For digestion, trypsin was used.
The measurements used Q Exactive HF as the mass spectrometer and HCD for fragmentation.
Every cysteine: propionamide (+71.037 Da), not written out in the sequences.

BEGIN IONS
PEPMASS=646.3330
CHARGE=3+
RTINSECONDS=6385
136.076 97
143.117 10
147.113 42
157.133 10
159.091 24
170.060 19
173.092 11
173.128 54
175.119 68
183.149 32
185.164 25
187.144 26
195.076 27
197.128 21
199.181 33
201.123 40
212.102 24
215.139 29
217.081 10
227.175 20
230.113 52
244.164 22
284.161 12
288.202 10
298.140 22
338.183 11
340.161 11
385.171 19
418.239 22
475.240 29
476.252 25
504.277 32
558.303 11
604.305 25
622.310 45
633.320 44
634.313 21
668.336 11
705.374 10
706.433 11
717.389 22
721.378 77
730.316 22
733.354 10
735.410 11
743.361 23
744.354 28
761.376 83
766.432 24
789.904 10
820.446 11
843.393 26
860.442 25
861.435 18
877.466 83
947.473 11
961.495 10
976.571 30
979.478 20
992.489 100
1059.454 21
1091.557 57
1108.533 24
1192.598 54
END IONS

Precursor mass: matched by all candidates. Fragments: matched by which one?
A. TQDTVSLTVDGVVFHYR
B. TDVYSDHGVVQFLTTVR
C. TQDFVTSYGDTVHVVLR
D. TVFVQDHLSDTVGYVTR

TQDTVSLTVDGVVFHYR (A). Matches (b and y ions) = 11 for A, 2 for B, 3 for C and 3 for D.

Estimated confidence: secure
Assignments: {"136.076": "imm Y", "175.119": "y1", "212.102": "b2-H2O", "230.113": "b2", "338.183": "y2", "475.240": "y3", "622.310": "y4", "721.378": "y5", "820.446": "y6", "860.442": "y7-NH3", "877.466": "y7", "992.489": "y8", "1091.557": "y9", "1192.598": "y10"}